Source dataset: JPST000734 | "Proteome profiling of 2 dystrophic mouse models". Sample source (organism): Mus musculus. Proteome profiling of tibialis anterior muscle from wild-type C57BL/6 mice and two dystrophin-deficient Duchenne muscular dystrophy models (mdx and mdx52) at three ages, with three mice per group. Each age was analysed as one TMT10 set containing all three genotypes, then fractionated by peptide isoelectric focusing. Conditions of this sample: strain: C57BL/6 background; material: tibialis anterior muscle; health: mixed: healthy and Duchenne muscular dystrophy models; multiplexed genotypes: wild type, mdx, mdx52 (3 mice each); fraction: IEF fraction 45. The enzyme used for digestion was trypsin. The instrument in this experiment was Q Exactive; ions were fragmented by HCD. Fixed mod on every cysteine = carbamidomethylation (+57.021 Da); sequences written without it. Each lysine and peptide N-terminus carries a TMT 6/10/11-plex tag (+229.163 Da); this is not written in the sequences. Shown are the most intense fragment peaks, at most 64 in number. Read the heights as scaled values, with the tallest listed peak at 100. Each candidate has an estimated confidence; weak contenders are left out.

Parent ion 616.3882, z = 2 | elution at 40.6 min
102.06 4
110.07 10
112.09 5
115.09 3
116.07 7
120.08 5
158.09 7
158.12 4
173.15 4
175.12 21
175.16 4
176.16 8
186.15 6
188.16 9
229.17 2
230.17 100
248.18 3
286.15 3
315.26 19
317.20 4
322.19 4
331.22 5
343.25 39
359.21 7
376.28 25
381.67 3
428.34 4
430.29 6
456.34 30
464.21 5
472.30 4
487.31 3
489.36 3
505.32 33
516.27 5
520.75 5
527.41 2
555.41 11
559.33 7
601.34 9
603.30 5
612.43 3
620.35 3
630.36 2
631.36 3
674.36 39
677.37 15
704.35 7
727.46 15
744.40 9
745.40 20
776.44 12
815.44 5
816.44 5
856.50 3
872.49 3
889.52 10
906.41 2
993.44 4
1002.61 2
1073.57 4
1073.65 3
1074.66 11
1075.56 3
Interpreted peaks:
376.28	y1 +K
505.32	y2 +E
620.35	y3 +D
677.37	y4 +G
776.44	y5 +V
889.52	y6 +L
343.25	b1 +L
456.34	b2 +L
555.41	b3 +V
612.43	b4 +G
727.46	b5 +D
856.50	b6 +E
487.31	y2-H2O
872.49	y6-NH3
315.26	a1
428.34	a2
527.41	a3
102.06	immonium E
230.17	cleaved tag
Best candidate: LLVGDEK, probability 99%
Share of listed intensity explained: 54%
Organism: Mus musculus
Precursor neutral mass: 1230.762 Da